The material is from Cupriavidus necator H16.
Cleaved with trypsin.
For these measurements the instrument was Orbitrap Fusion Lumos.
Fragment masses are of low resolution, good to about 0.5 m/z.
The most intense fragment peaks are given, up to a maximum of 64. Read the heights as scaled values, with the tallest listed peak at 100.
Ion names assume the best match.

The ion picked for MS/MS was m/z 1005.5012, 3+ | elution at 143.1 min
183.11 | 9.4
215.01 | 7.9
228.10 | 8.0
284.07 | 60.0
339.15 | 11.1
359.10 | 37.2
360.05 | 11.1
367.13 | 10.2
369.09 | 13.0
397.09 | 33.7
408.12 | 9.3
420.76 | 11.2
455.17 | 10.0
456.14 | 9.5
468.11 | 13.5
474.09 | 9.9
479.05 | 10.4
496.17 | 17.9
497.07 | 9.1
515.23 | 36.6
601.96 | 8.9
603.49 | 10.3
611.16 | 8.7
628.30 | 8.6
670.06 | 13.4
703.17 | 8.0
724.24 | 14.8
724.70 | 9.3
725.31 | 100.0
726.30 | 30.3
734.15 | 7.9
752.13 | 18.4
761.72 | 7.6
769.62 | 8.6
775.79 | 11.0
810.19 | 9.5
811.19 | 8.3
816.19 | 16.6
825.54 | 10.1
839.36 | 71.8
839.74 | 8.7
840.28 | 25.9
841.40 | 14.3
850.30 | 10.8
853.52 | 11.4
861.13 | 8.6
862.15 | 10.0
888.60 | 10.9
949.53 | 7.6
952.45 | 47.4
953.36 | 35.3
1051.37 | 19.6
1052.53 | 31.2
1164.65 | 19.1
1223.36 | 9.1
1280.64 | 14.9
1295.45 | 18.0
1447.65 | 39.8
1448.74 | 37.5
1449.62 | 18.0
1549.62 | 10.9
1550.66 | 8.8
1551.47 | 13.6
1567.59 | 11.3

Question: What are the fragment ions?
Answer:
725.31 → y7
839.36 → y8
284.07 → a3
952.45 → y9
1447.65 → y14
1448.74 → y14 isotope
359.10 → y3
515.23 → y5
953.36 → y9 isotope
726.30 → y7 isotope
1164.65 → y11
1295.45 → y24²⁺
816.19 → b7
724.24 → y14²⁺
1567.59 → b14
360.05 → y3 isotope
1223.36 → b10
611.16 → y6-NH3
861.13 → y17²⁺
628.30 → y6
215.01 → b2

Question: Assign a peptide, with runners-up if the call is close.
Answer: ITPIEDM[Oxidation]PYM[Oxidation]ADGTPADIVLNPLGVPSR (0.99)

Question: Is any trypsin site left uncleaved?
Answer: None were missed.